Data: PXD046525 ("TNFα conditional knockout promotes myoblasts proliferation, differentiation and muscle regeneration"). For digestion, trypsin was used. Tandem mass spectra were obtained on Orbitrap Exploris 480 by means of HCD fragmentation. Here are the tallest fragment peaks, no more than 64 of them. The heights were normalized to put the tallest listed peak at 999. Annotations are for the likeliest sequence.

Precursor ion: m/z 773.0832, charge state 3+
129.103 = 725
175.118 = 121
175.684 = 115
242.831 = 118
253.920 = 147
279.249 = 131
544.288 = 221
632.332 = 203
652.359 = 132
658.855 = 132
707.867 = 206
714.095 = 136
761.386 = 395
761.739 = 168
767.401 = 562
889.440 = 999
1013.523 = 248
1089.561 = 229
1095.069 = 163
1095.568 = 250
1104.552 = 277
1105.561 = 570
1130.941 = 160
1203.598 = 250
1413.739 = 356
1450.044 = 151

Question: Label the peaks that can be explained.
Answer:
- 175.118: y1
- 632.332: y5
- 761.386: y6
- 889.440: y7
- 1089.561: y9
- 1203.598: y10
- 658.855: y11 2+
- 1413.739: y12
- 1013.523: y17 2+
- 1095.069: y18 2+
- 767.401: parent-NH3 3+
- 1095.568: y18 2+ isotope

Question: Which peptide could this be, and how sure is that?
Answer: KYENIQKPLNSIQENTELR, 0.90

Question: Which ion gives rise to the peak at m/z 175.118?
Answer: The signal at m/z 175.118 corresponds to y1, namely the last residue (R), charge 1+.

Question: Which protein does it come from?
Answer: Kinesin-like protein KIF11 (Kif11, Q6P9P6), residues 738 to 756.